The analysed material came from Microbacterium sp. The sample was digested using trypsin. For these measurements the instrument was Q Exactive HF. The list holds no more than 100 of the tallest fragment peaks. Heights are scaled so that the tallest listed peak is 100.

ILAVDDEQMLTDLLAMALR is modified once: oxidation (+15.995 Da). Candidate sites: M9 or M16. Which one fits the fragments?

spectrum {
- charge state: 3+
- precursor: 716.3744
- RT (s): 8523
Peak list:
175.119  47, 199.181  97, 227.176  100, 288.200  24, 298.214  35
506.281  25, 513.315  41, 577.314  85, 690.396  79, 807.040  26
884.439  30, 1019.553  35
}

site: M16 | peptide: ILAVDDEQMLTDLLAM(ox)ALR. The ions y5 at 577.314, y6 at 690.396 and y9 at 1019.553 fit M16 and not M9.

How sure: 99%
Peak identities:
- 175.12: y1
- 199.18: a2
- 227.18: b2
- 288.20: y2
- 298.21: b3
- 506.28: y4
- 513.32: y5-CH4SO
- 577.31: y5
- 690.40: y6
- 884.44: b8
- 1019.55: y9